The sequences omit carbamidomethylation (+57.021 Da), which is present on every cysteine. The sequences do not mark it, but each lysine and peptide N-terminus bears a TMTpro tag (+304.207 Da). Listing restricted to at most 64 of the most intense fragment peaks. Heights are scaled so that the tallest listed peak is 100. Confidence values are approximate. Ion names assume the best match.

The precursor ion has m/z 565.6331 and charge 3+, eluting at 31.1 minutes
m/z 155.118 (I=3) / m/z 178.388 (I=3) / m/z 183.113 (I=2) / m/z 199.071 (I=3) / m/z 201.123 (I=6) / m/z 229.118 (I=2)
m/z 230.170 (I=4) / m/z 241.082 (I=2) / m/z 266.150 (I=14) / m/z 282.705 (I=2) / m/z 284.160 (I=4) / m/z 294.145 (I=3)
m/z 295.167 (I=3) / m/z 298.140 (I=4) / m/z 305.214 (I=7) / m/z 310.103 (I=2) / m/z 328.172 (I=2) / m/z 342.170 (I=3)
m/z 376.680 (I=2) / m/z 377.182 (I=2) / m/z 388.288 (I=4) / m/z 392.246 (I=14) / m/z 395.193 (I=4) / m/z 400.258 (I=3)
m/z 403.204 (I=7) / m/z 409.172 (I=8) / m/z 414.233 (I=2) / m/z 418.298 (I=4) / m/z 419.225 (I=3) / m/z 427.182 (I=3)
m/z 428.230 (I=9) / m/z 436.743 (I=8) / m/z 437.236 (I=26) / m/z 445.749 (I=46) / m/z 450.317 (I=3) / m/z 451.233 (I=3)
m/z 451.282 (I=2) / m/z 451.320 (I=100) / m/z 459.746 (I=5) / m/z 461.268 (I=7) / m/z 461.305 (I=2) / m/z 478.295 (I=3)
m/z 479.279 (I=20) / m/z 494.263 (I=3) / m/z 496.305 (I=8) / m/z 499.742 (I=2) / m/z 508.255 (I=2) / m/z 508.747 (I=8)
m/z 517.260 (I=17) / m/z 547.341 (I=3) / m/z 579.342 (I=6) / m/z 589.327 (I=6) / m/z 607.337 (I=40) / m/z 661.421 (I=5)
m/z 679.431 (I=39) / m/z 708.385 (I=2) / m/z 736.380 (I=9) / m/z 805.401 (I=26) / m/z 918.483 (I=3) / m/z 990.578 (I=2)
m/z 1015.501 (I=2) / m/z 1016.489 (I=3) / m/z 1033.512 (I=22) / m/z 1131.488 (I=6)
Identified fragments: [(451.32, "y1"), (607.34, "b3"), (679.43, "y3"), (805.40, "b5-H3PO4"), (1033.51, "b7-H3PO4"), (479.28, "b2"), (392.25, "b1"), (736.38, "b4"), (461.27, "b2-H2O"), (305.21, "tag ion"), (589.33, "b3-H2O"), (579.34, "a3"), (201.12, "internal LD-CO"), (1131.49, "b7"), (661.42, "y3-H2O"), (918.48, "b6-H3PO4"), (451.28, "a2"), (282.71, "y2^2"), (708.39, "a4"), (990.58, "y6-H3PO4"), (229.12, "internal LD")]
Likeliest peptide: SSQES[+79.9663]LDIK - 99%
PTMs: phosphorylation on S5
Calculated monoisotopic mass: 1693.8785 Da
Precursor mass error: -0.6 ppm
Share of listed intensity explained: 57%
Backbone bonds with an ion: 7 of 8
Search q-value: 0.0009
Protein: Ribosomal protein S6 kinase delta-1 (Rps6kc1, Q8BLK9)
Taxon: Mus musculus
Precursor neutral mass: 1693.877 Da

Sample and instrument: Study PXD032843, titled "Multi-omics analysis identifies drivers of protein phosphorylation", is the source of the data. The origin of the sample is Mus musculus. Conditions of this sample: strain: Collaborative Cross strains (mixed in multiplex); material: kidney; treatment: fasted 6 hours; extract: Fe-NTA phosphopeptide enrichment; multiplexed samples: male and female mice of 58 Collaborative Cross strains plus pooled reference. Cleavage enzyme: trypsin. The data were collected using HCD fragmentation.